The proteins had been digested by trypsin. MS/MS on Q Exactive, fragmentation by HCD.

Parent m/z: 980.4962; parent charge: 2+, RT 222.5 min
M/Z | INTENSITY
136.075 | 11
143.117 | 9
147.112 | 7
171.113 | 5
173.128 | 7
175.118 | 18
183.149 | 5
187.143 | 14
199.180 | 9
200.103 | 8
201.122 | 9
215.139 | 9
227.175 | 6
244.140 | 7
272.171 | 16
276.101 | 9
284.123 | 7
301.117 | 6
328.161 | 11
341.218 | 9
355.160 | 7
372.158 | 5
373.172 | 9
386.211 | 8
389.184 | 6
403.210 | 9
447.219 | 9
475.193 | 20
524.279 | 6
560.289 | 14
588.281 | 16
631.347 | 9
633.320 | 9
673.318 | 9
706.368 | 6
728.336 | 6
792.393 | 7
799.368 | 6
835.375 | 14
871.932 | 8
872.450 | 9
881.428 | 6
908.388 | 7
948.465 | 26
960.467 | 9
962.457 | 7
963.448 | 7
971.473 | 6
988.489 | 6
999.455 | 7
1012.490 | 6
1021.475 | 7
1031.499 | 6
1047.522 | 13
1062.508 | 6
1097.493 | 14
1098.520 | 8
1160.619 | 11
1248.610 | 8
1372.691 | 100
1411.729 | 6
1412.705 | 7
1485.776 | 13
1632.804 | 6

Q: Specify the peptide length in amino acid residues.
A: Number of residues: 17.

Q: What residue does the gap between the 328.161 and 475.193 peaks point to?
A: For a gap of 147.032, the match is methionine (M) with oxidation, with residue mass 147.035.

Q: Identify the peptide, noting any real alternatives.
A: AQQM[Oxidation]LPDVVITDVMMPR - 0.90

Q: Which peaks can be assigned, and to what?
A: y_12 1372.691, b_4 475.193, y_1 175.118, y_2 272.171, b_5 588.281, a_5 560.289, y_13 1485.776, b_3 328.161, y_10 1160.619, y_3 403.210, y_5 633.320, b_2 200.103, y_15-H2O++ 871.932, internal-QM[Oxidation]L 389.184, precursor-H2O++ 971.473, b_5-CH4SO 524.279, y_14 1632.804

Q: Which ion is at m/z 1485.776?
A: m/z 1485.776 is assigned as y_13, that is, the last 13 residues (LPDVVITDVMMPR), charge 1+.

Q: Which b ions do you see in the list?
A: b2, b3, b4 and b5.

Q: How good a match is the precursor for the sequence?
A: Calculated m/z: 980.4887; error: +7.7 ppm.